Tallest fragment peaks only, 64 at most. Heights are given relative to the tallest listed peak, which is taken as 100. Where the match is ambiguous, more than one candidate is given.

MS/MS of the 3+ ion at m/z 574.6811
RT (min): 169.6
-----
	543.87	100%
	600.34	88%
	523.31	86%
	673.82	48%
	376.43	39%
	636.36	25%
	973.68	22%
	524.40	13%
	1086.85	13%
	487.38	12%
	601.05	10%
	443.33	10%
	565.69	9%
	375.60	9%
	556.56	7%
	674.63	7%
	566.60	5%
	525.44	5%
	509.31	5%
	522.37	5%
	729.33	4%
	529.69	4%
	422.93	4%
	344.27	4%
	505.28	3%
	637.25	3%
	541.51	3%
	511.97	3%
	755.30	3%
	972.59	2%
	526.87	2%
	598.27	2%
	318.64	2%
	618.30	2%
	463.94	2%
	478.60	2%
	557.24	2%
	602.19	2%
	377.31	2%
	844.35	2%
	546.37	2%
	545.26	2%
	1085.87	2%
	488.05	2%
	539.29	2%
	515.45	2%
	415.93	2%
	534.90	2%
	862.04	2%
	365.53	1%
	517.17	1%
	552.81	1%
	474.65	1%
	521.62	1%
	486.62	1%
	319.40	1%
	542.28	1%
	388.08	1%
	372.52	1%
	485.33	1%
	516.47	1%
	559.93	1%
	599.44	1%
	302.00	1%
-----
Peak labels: 543.87: b8^2+, 600.34: b9^2+, 523.31: y2, 673.82: b10^2+, 376.43: y1, 636.36: y3, 973.68: b7, 524.40: y2 iso1, 1086.85: b8, 487.38: b7^2+, 375.60: y4^2+, 729.33: b5, 422.93: b6^2+, 637.25: y3 iso1, 598.27: b4, 377.31: y1 iso1, 599.44: b4 iso1
Top hit: [TMT6plex]-ALALMDELLFK[TMT6plex]
ID confidence: 99%
Elemental formula: C75[13C]8H138N14[15N]2O20S; Calculated mass: 1721.0203 Da; Intensity explained: 78%; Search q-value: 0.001; Protein match: Acid phosphatase (PAPYR_5979, A0ABQ8UIP0); Residues: 147-157; Protein's organism: Paratrimastix pyriformis; Neutral mass: 1721.021 Da

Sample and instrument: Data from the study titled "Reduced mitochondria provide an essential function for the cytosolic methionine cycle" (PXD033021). Source species: Paratrimastix pyriformis. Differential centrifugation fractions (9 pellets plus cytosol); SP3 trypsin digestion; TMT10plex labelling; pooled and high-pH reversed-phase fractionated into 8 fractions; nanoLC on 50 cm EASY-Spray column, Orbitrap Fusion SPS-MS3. Sample details: material: cells; tmt channels: differential centrifugation subcellular fractions (LOPIT). Proteins were cut into peptides with trypsin. Fragmentation: CID; instrument: Orbitrap Fusion. Expect fragment mass errors of up to 0.5 m/z.